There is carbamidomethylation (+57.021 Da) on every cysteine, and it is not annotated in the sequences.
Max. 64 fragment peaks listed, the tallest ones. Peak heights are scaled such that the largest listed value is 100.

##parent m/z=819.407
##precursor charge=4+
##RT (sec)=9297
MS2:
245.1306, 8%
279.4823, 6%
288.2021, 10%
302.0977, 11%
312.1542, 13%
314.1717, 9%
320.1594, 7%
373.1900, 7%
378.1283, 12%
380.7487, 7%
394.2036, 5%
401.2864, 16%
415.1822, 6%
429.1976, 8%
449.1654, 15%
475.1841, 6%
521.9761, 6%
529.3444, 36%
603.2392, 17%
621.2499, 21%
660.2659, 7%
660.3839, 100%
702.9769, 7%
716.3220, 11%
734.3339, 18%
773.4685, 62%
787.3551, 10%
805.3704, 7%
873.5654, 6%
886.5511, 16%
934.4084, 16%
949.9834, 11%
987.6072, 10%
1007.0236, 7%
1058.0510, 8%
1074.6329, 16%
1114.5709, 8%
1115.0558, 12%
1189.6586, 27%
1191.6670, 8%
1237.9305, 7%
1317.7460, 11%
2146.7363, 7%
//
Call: TAFDDAIAELDTLSEDSYKDSTLIMQLLR
Confidence: almost certain, 99%
Molecular formula: C142H228N34O52S
Matched intensity: 80%
Cleavages seen: 16 of 28
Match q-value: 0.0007
Taxon: Dicentrarchus labrax
Stretches of unproven order: T1-F3, D4-A6, L10-L13, S14-Y18, L28-R29
Assigned peaks:
288.2021	y2
401.2864	y3
529.3444	y4
660.3839	y5
773.4685	y6
886.5511	y7
987.6072	y8
1074.6329	y9
1189.6586	y10
1317.7460	y11
949.9834	y16(2+)
320.1594	b3
621.2499	b6
734.3339	b7
805.3704	b8
934.4084	b9
603.2392	b6-H2O
716.3220	b7-H2O
787.3551	b8-H2O
245.1306	int IM
302.0977	int DDA
314.1717	int IAE
373.1900	int IMQ
378.1283	int FDD
415.1822	int DDAI
429.1976	int AELD
449.1654	int AFDD

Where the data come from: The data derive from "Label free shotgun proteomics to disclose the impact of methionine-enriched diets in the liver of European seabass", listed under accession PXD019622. The sample under study is from Dicentrarchus labrax. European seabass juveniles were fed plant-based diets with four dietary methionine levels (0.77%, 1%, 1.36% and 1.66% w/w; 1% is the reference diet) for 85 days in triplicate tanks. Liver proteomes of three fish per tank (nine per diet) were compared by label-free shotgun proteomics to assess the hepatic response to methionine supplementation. Recorded for this sample: material: liver; time: 85 days of feeding. The protease used was trypsin. Measured on Q Exactive.